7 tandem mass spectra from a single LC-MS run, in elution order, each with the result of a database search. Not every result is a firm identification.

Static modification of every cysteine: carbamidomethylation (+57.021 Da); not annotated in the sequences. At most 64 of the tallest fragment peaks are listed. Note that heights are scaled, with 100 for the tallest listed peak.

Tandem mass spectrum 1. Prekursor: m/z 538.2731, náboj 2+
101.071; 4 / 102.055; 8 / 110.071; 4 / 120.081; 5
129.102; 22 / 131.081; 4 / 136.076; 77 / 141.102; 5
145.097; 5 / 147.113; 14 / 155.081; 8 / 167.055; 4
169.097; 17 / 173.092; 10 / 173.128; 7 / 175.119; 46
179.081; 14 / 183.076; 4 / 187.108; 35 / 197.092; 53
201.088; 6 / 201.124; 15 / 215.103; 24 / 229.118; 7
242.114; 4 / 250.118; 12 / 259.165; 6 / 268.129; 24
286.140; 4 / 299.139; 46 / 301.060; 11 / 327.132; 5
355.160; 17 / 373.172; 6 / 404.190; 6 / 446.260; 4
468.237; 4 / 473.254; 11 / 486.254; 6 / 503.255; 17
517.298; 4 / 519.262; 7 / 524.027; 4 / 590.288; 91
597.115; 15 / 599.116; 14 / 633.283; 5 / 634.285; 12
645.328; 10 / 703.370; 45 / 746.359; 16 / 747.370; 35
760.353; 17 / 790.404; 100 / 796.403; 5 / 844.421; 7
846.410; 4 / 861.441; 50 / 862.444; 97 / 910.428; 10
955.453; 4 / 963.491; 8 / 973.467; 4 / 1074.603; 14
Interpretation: [Acetyl]-ATASLSVNDR
Confidence in the match: 85%
Monoisotopic mass: 1074.5306 Da
Intensity explained: 50%
Neutral mass: 1074.532 Da
Annotated peaks: 175.119 y1; 404.190 y3; 503.255 y4; 590.288 y5; 703.370 y6; 790.404 y7; 861.441 y8; 215.103 b2; 286.140 b3; 373.172 b4; 486.254 b5; 844.421 y8-NH3; 197.092 b2-H2O; 268.129 b3-H2O; 355.160 b4-H2O; 187.108 a2; 145.097 internal-TA-CO; 155.081 internal-TA-H2O; 173.092 internal-TA; 173.128 internal-SL-CO; 201.124 internal-SL

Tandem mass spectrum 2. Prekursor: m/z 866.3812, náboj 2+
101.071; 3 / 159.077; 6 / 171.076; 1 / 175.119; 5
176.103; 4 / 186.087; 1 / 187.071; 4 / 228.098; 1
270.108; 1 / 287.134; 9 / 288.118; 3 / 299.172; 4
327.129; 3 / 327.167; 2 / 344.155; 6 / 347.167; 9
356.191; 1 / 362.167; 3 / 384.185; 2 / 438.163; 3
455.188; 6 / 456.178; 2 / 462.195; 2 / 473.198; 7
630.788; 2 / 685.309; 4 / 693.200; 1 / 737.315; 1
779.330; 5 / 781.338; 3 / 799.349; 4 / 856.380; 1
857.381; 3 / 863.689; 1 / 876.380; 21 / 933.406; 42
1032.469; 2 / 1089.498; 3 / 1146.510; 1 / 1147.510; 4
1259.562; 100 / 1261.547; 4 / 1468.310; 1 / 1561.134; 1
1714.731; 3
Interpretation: GETGQP[Oxidation]GGVGPP[Oxidation]GFDGDR
Confidence in the match: 75%
Neutral mass: 1730.748 Da
Annotated peaks: 175.119 y1; 347.167 y3; 462.195 y4; 779.330 y7; 876.380 y8; 933.406 y9; 1032.469 y10; 1089.498 y11; 1146.510 y12; 1259.562 y13; 187.071 b2; 288.118 b3; 473.198 b5; 799.349 b9; 856.380 b10; 685.309 y14-H2O²⁺; 270.108 b3-H2O; 327.129 b4-H2O; 455.188 b5-H2O; 456.178 b5-NH3; 781.338 b9-H2O; 159.077 a2; 857.381 prec-H2O²⁺; 171.076 internal-P[Oxidation]G; 186.087 internal-GQ; 228.098 internal-P[Oxidation]GG; 287.134 internal-TGQ; 327.167 internal-P[Oxidation]GGV; 384.185 internal-P[Oxidation]GGVG; 101.071 imm(Q)

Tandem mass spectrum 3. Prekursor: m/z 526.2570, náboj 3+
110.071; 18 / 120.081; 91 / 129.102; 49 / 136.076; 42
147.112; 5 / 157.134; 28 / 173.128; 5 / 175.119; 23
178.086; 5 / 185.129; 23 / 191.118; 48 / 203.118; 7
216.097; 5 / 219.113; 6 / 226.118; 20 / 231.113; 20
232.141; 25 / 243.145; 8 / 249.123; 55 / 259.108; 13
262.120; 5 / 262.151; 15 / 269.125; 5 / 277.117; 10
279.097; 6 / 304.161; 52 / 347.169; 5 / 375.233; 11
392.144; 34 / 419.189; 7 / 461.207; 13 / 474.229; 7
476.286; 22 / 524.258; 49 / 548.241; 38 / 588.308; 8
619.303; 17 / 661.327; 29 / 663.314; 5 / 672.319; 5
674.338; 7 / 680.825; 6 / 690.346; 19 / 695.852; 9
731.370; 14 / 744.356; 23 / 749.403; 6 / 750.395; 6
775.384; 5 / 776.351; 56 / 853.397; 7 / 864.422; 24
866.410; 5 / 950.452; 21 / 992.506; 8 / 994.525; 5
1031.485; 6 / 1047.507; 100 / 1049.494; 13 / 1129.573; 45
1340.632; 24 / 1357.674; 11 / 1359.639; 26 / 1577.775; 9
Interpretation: AFN[Deamidated]NHKDCLTLSR
Confidence in the match: 40%
Other possibilities: AFNN[Deamidated]HKDCLTLSR (prob. 35%); AFNNHKDCLTLSR picked at isotope +1 (prob. 10%)
Deamidation and a 13C precursor both add about 1 Da.
Neutral mass: 1575.749 Da
Annotated peaks (first sequence): 175.119 y1; 262.151 y2; 375.233 y3; 476.286 y4; 749.403 y6; 864.422 y7; 992.506 y8; 1129.573 y9; 219.113 b2; 1340.632 y11-H2O; 744.356 y12-H2O²⁺; 191.118 a2; 110.071 imm(H); 120.081 imm(F)

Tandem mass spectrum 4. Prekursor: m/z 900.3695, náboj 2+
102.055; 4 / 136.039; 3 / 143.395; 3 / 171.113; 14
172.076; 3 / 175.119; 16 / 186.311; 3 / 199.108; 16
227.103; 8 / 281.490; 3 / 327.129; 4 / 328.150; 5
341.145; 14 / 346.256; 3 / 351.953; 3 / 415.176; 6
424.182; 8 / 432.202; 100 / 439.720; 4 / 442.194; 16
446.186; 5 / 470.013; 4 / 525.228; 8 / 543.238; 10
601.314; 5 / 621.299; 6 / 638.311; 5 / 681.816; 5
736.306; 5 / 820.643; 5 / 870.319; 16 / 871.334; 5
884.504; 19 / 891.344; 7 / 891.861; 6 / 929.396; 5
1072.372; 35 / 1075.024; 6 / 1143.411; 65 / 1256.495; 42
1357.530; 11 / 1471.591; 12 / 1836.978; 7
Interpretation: TPENTLASDYCDPCR picked at isotope +1
Confidence in the match: 99%
Monoisotopic mass: 1797.7298 Da
Intensity explained: 80%
Neutral mass: 1798.724 Da (M+1 peak)
Annotated peaks: 175.119 y1; 432.202 y3; 870.319 y6; 1072.372 y8; 1143.411 y9; 1256.495 y10; 1357.530 y11; 1471.591 y12; 736.306 y12²⁺; 199.108 b2; 328.150 b3; 442.194 b4; 543.238 b5; 415.176 y3-NH3; 424.182 b4-H2O; 525.228 b5-H2O; 638.311 b6-H2O; 171.113 a2; 891.344 prec-NH3²⁺; 227.103 internal-PE; 341.145 internal-PEN; 102.055 imm(E)

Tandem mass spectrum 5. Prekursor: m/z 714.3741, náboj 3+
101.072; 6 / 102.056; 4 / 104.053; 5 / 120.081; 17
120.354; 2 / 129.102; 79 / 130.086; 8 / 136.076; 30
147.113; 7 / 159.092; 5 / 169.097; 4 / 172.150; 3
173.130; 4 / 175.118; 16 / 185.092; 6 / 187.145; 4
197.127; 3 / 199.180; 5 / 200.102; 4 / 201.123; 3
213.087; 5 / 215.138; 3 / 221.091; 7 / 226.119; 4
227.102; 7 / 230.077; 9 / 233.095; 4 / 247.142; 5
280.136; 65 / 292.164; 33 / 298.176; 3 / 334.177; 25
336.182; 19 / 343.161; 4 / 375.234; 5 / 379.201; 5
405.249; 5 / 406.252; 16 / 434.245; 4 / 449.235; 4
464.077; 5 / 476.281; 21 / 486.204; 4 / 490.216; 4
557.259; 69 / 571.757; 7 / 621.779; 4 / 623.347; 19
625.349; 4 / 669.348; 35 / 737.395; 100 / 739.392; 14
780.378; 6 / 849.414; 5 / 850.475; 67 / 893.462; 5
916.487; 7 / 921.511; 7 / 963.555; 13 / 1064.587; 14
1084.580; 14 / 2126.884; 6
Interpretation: YKPEMQAQTTLINFTVTR
Confidence in the match: 90%
Monoisotopic mass: 2140.0987 Da
Intensity explained: 39%
Neutral mass: 2140.100 Da
Annotated peaks: 175.118 y1; 375.234 y3; 476.281 y4; 623.347 y5; 737.395 y6; 850.475 y7; 963.555 y8; 292.164 b2; 449.235 internal-FTVT; 486.204 internal-PEMQ; 101.072 imm(Q); 102.056 imm(E); 104.053 imm(M); 120.081 imm(F); 136.076 imm(Y)

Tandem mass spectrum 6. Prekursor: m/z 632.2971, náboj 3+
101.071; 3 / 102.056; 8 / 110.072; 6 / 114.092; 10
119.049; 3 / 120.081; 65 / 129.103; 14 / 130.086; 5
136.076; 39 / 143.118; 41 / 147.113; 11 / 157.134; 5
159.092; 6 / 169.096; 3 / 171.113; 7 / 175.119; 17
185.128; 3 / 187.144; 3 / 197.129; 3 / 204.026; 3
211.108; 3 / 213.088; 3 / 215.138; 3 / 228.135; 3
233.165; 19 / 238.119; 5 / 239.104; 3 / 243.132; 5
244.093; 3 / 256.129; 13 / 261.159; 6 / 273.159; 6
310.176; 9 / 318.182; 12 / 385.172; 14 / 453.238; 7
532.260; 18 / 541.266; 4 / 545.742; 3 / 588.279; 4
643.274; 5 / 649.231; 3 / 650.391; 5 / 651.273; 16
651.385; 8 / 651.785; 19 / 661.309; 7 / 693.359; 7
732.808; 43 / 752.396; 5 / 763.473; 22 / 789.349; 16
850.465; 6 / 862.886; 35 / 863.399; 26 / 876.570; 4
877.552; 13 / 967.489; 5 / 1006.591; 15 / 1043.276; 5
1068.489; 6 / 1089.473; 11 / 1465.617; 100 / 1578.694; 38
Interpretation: GIFIYPDGSVYEGNWR + a sodium ion in place of a proton (+21.982 Da) (site open)
Confidence in the match: 40%
Neutral mass: 1893.869 Da
Annotated peaks: 175.119 y1; 532.260 y4; 1089.473 y9; 651.273 y11²⁺; 732.808 y12²⁺; 789.349 y13²⁺; 862.886 y14²⁺; 171.113 b2; 318.182 b3; 143.118 a2; 120.081 imm(F); 136.076 imm(Y); 159.092 imm(W)

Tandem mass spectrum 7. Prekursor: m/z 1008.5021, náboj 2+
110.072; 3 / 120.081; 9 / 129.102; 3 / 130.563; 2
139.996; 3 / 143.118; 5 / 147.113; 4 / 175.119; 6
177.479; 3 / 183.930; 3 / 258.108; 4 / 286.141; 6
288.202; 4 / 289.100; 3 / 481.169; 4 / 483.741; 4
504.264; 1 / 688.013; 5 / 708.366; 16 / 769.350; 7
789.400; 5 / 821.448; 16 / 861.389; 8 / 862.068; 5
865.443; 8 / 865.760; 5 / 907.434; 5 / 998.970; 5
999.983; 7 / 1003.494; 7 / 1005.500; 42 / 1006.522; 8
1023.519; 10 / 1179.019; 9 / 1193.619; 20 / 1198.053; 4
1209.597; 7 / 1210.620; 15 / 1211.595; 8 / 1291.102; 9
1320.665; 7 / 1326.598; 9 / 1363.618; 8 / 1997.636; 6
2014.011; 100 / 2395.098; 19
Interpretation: EGVFVYGLFVDGAGWDKR picked at isotope +1
Confidence in the match: 70%
Neutral mass: 2014.990 Da (M+1 peak)
Annotated peaks: 175.119 y1; 789.400 y7; 1003.494 y9; 1320.665 y12; 286.141 b3; 865.443 b8; 120.081 imm(F)

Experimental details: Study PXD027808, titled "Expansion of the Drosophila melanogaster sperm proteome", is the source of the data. The sample material stems from Drosophila melanogaster. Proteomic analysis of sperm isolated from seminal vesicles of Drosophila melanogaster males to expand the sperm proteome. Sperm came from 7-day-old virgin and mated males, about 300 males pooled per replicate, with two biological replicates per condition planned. Sample details: strain: w1118; material: sperm from seminal vesicles; time: 7 days old; medium: cornmeal medium. Proteolysis: trypsin. Instrument: Q Exactive.